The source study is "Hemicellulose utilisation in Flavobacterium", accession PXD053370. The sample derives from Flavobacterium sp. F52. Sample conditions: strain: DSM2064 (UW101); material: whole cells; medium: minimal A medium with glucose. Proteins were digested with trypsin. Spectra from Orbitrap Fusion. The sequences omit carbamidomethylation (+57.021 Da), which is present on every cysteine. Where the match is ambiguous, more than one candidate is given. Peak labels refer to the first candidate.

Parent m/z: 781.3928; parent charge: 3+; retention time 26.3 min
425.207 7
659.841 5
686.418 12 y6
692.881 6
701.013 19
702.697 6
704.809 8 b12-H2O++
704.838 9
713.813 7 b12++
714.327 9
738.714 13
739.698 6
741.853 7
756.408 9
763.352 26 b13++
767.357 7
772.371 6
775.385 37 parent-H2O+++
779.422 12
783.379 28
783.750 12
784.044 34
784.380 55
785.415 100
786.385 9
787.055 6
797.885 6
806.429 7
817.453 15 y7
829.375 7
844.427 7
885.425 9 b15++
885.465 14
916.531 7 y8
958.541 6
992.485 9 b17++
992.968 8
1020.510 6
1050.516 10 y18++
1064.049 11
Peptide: ELSEDKKENSEHVMLVDLAR (very likely)
Precursor mass error: -0.8 ppm; Explained intensity: 24%; Observed mass: 2341.157 Da